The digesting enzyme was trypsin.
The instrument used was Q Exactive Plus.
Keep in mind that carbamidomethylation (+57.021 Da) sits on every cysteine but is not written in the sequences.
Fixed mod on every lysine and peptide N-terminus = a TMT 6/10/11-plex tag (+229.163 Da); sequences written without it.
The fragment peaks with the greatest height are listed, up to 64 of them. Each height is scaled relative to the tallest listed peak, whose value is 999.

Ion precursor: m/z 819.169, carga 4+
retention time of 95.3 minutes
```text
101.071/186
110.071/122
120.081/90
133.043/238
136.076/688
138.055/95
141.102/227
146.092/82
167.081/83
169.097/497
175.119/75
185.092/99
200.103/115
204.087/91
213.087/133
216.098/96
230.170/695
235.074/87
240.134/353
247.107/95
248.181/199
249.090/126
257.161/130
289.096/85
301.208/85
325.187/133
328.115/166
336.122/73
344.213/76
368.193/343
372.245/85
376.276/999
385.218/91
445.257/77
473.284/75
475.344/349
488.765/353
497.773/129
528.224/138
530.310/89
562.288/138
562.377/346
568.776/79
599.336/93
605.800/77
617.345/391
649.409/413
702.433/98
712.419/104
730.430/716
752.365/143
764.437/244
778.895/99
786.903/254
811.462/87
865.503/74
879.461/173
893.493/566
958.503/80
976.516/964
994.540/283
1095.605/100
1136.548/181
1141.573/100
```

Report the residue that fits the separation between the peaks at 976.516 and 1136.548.
The distance between the peaks is 160.032, which fits the residue mass of cysteine (C) with carbamidomethylation, 160.031.

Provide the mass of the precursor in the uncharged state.
A neutral mass of 3272.647 Da follows from (m/z − 1.00728) × 4.

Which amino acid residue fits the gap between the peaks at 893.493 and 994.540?
Taking the difference yields 101.047, in agreement with threonine (T), residue mass 101.048.

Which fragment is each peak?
[(376.276, "y1+"), (475.344, "y2+"), (562.377, "y3+"), (649.409, "y4+"), (764.437, "y5+"), (879.461, "y6+"), (976.516, "y7+"), (488.765, "y7++"), (1136.548, "y8+"), (568.776, "y8++"), (752.365, "y12++"), (301.208, "b1+"), (372.245, "b2+"), (530.310, "b4+"), (617.345, "b5+"), (730.430, "b6+"), (893.493, "b7+"), (994.540, "b8+"), (1141.573, "b9+"), (958.503, "y7-H2O+"), (599.336, "b5-H2O+"), (712.419, "b6-H2O+"), (702.433, "a6+"), (865.503, "a7+"), (141.102, "internal-PA-CO"), (169.097, "internal-PA"), (185.092, "internal-PD-CO"), (200.103, "internal-AQ"), (213.087, "internal-PD"), (216.098, "internal-SQ"), (235.074, "internal-M(ox)S"), (240.134, "internal-PAA"), (249.090, "internal-TM(ox)"), (289.096, "internal-QC"), (328.115, "internal-PDD"), (336.122, "internal-TM(ox)S"), (368.193, "internal-PAAQ"), (528.224, "internal-PAAQC"), (101.071, "Imm-Q"), (133.043, "Imm-C(cam)"), (136.076, "Imm-Y"), (230.170, "intact tag")]

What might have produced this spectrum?
AATGSLYTM(ox)SSQLTLPAAQCPDDSSVK (prob. 0.99)

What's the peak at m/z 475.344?
The m/z 475.344 peak is y2+, meaning the last 2 residues (VK), charge 1+.

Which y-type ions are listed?
y1, y2, y3, y4, y5, y6, y7, y8 and y12.

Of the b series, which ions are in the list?
b1, b2, b4, b5, b6, b7, b8 and b9.

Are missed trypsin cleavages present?
No site was missed.